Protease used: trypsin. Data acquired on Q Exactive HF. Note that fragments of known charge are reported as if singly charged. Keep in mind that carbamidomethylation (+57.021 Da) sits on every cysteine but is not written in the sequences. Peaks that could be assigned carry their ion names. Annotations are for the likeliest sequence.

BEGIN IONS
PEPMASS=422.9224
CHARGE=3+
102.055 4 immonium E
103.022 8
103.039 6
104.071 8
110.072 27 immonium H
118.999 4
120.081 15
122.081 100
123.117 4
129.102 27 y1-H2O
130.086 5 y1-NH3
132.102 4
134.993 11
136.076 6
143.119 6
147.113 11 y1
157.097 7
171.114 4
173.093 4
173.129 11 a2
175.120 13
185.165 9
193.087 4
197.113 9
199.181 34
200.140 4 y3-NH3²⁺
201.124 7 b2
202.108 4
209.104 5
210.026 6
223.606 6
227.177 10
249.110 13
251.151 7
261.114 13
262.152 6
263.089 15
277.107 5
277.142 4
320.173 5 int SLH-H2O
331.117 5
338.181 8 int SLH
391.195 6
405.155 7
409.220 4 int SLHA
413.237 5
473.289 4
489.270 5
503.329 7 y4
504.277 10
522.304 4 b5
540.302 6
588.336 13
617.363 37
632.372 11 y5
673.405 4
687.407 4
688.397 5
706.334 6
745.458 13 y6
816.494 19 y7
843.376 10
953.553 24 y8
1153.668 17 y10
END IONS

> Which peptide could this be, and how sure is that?
1. LSLHALESLRK - 0.99